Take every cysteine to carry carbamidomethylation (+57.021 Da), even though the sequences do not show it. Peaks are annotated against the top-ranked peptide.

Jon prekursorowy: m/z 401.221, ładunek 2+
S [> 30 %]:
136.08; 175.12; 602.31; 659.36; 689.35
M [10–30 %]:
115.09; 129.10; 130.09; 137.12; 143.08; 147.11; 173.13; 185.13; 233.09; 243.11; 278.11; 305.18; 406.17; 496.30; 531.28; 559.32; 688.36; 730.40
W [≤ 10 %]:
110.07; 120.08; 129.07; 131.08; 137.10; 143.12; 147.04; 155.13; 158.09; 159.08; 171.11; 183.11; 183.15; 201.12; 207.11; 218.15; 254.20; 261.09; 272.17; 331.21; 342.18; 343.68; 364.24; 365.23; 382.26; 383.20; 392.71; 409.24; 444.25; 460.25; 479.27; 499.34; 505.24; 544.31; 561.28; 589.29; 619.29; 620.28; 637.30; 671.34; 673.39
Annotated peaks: 155.13 is y1; 254.20 is y2; 382.26 is y3; 496.30 is y4; 659.36 is y5; 730.40 is y6; 143.08 is b2; 137.12 is y1-18; 364.24 is y3-18; 365.23 is y3-17; 479.27 is y4-17; 115.09 is a2; 392.71 is prec-17(2+); 342.18 is internal-NQV; 406.17 is internal-YNQ; 505.24 is internal-YNQV; 136.08 is immonium Y
Top hit: AAYNQVK[Label:13C(6)15N(2)] (99%)
Chemical formula: C29[13C]6H56N8[15N]2O11; Monoisotopic mass: 800.4272 Da; Matched intensity: 38%; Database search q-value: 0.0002; Precursor neutral mass: 800.427 Da

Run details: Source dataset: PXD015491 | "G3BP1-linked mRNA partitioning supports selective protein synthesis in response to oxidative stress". The biological material was derived from Homo sapiens. Conditions of this sample: strain: PC-3; material: cells; extract: streptavidin pull-down of APEX-biotinylated proteins; silac mix: light empty-vector APEX control and heavy APEX-G3BP1. The protein sample was treated with trypsin for digestion. How were the spectra acquired? On Orbitrap Fusion Lumos, using HCD.